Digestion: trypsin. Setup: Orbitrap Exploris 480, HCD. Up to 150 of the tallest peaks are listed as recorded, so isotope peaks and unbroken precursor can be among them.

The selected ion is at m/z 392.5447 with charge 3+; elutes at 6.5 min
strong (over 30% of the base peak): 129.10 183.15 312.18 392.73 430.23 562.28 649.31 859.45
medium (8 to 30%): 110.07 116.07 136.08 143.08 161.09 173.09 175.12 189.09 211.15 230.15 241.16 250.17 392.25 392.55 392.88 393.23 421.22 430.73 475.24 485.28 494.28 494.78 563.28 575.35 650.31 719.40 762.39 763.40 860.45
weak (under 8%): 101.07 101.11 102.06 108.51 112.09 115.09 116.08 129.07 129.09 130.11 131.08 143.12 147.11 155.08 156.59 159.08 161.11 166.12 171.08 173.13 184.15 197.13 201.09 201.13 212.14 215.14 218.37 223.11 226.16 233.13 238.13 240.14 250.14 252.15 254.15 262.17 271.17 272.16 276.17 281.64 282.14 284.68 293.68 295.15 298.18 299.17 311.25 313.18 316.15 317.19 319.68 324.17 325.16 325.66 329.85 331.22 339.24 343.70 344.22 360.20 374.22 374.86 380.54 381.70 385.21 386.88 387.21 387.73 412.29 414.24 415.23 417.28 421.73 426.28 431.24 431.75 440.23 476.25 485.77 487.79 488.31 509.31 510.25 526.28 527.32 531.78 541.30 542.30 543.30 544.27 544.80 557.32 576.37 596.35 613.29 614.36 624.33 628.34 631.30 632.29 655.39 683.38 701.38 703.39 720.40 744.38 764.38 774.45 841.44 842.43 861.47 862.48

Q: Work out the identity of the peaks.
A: y1 +R (175.12), y2 +H (312.18), y2^2+ (156.59), y3 +Y (475.24), y3^2+ (238.13), y4 +S (562.28), y4^2+ (281.64), y5 +S (649.31), y5^2+ (325.16), y6 +L (762.39), y6^2+ (381.70), y7 +P (859.45), y7^2+ (430.23), y8^2+ +K (494.28), y8^3+ (329.85), y9^2+ +T (544.80), b2 +ST (189.09), b3 +K (317.19), b5 +PL (527.32), b6 +S (614.36), b7 +S (701.38), y2-NH3 (295.15), y4-H2O (544.27), y5-H2O (631.30), y5-NH3 (632.29), y5-H2O^2+ (316.15), y6-H2O (744.38), y7-H2O (841.44), y7-NH3 (842.43), y7-H2O^2+ (421.22), y8-NH3^2+ (485.77), b2-H2O (171.08), b3-H2O (299.17), b5-H2O (509.31), b6-H2O (596.35), b7-H2O (683.38), a2 (161.09), prec^3+ (392.55), internal LS-CO (173.13), internal PL-CO (183.15), internal LS (201.13), internal PL (211.15), internal TK-H2O (212.14), internal KP (226.16), internal TK (230.15), internal PLS (298.18), internal KPL (339.24), internal PLSS (385.21), internal KPLS (426.28), imm(K) (101.11), imm(H) (110.07), imm(R-NH3) (112.09), imm(Y) (136.08), internal PL-CO M+1 (184.15), y4^2+ M+1 (282.14), y2 M+1 (313.18), y5^2+ M+1 (325.66), prec^3+ M+1 (392.88), y7-H2O^2+ M+1 (421.73), y7^2+ M+1 (430.73), y3 M+1 (476.25), y8^2+ M+1 (494.78), y4 M+1 (563.28), y5 M+1 (650.31), y6 M+1 (763.40), y7 M+1 (860.45)

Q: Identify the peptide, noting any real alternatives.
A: STKPLSSYHR [secure, 99%]